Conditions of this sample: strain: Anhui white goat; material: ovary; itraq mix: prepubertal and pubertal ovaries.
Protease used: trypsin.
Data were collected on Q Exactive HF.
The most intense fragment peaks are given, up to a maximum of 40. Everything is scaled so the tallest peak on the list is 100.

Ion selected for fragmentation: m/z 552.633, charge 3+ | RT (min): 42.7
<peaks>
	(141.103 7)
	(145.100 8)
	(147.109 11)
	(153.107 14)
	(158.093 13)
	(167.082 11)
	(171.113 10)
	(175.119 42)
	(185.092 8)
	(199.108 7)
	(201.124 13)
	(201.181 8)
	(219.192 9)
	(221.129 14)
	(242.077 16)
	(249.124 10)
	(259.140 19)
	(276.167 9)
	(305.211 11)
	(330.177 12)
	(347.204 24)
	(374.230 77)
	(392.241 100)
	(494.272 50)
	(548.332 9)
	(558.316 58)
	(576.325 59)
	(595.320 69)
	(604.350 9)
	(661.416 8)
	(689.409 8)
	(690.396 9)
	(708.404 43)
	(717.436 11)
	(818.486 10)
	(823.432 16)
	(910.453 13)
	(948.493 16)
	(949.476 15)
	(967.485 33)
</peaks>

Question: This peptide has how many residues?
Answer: 13 residues.

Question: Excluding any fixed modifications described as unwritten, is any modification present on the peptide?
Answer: Yes, it bears an iTRAQ 8-plex tag on the N-terminus.

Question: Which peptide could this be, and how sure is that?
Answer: (+304.21)-SPSLGSDLTFATR
Confidence: 0.99

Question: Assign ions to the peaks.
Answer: 158.093 = y1-17 | 167.082 = internal PS-18 | 171.113 = internal LG | 175.119 = y1 | 185.092 = internal PS | 201.124 = internal SL | 221.129 = internal TF-28 | 249.124 = internal TF | 259.140 = y2-17 | 276.167 = y2 | 305.211 = intact tag | 330.177 = y3-17 | 347.204 = y3 | 392.241 = b1 | 494.272 = y4 | 548.332 = a3 | 558.316 = b3-18 | 576.325 = b3 | 595.320 = y5 | 661.416 = a4 | 689.409 = b4 | 690.396 = y6-18 | 708.404 = y6 | 823.432 = y7 | 948.493 = b7 | 949.476 = y9-18 | 967.485 = y9

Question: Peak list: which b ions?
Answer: b1, b3, b4 and b7.

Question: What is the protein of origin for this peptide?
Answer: vesicle-fusing ATPase (A0A8C2Y0M4), residues 44 to 56; the same sequence is also encoded elsewhere (other genes: 2).